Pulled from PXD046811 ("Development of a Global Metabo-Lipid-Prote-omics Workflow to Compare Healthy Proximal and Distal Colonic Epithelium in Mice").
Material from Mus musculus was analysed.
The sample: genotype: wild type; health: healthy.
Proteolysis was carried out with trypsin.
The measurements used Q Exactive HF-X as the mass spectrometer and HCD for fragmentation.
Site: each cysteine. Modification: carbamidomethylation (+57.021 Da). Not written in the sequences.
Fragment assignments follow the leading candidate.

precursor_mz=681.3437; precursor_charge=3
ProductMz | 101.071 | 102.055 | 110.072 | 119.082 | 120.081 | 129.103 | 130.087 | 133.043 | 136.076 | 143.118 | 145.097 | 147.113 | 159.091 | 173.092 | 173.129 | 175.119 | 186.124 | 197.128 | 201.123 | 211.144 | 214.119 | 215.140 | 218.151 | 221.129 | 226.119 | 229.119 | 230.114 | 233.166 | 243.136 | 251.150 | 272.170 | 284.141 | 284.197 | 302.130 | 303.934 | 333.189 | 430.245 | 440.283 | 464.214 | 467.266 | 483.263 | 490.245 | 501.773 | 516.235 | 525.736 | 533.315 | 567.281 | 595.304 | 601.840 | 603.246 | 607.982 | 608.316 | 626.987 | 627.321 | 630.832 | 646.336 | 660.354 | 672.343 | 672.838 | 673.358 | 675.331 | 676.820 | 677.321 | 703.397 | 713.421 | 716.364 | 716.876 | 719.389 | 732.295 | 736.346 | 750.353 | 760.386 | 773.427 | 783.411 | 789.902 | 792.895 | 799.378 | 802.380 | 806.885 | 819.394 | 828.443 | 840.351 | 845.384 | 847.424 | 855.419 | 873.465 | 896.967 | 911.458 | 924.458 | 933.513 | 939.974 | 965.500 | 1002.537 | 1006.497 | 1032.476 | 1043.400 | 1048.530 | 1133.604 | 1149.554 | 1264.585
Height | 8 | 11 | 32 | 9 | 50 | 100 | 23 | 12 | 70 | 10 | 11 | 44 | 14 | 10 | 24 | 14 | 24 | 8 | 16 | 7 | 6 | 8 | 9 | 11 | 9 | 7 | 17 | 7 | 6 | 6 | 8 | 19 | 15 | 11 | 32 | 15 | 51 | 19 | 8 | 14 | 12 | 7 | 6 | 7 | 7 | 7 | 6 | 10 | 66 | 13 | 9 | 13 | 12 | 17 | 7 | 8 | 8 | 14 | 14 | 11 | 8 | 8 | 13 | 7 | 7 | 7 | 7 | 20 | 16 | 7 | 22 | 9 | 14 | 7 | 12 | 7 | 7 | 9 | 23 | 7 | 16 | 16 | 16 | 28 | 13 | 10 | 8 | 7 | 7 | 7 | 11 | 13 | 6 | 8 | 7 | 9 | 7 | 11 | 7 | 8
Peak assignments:
101.071,imm. Q
120.081,imm. F
129.103,y1-H2O
130.087,y1-NH3
136.076,imm. Y
147.113,y1
159.091,imm. W
272.170,y4^2+
333.189,y2
430.245,y3
464.214,b4
601.840,y9^2+
607.982,y14^3+
608.316,y14^3+ M+1
626.987,y15^3+
627.321,y15^3+ M+1
673.358,y5-NH3
675.331,precursor-H2O^3+
676.820,b11^2+
677.321,b11^2+ M+1
716.364,y11^2+
750.353,b12^2+
789.902,y12^2+
806.885,b13^2+
840.351,b7
847.424,y13^2+
855.419,b14^2+
911.458,y14^2+
939.974,y15^2+
Possible identities:
* YGKDFNDIRQDFLPWK, probability 99%
Mass error: +1.7 ppm; Matched intensity: 47%; Backbone bonds with an ion: 11 of 15; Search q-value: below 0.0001; Precursor neutral mass: 2041.009 Da